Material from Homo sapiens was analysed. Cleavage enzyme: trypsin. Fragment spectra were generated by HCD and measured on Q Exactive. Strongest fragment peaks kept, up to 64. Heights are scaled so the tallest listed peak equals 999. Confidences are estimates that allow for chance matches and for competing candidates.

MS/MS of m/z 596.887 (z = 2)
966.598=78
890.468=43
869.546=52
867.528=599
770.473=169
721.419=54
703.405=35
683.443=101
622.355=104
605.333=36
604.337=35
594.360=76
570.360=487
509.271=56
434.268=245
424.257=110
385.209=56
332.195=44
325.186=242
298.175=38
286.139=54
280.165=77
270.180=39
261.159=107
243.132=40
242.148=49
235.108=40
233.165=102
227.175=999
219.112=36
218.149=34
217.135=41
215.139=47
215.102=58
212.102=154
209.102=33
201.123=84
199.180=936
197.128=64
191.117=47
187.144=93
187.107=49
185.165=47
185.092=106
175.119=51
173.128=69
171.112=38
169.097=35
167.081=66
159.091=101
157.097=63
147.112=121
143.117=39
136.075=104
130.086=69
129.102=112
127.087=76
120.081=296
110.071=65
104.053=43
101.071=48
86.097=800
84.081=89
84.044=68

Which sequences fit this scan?
LLVPSLPNLVK
Match probability: 99%

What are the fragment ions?
147.112 → y1
570.360 → y5
683.443 → y6
770.473 → y7
867.528 → y8
434.268 → y8++
966.598 → y9
227.175 → b2
129.102 → y1-H2O
130.086 → y1-NH3
199.180 → a2
157.097 → internal-PS-CO
167.081 → internal-PS-H2O
173.128 → internal-SL-CO
185.092 → internal-PS
197.128 → internal-VP
201.123 → internal-SL
212.102 → internal-PN
280.165 → internal-PSL-H2O
298.175 → internal-PSL
325.186 → internal-LPN
424.257 → internal-PNLV
509.271 → internal-PSLPN
622.355 → internal-PSLPNL
84.081 → immonium K-NH3
86.097 → immonium L/I

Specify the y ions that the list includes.
y1, y5, y6, y7, y8 and y9.

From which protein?
BPI fold-containing family B member 1 (BPIFB1, Q8TDL5), residues 187 to 197.

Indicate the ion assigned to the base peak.
The ion at m/z 227.175 is b2, corresponding to the first 2 residues (LL), charge 1+.

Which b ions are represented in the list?
b2.